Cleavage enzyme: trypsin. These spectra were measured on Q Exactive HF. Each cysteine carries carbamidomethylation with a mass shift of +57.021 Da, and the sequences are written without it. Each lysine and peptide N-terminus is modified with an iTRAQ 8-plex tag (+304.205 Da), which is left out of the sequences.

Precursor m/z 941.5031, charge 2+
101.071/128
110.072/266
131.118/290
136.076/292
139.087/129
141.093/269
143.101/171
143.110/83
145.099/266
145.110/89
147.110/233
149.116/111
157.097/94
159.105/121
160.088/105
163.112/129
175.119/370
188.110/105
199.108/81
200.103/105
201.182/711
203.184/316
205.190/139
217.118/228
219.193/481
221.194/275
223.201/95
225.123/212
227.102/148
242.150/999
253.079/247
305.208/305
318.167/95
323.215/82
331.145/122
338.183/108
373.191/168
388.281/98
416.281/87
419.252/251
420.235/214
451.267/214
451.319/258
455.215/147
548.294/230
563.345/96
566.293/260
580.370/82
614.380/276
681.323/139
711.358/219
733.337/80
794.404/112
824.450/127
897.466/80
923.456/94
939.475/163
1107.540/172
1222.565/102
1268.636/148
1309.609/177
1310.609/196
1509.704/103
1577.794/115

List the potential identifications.
NEYIDTLDYK (99%)

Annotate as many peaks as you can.
imm. Y at 136.08, b1 at 419.25, y1 at 451.32, b2 at 548.29, y2 at 614.38, b3 at 711.36, b4 at 824.45, b5 at 939.48, b8 at 1268.64

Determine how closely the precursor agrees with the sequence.
Against the calculated m/z of 941.5063, the error is -3.4 ppm.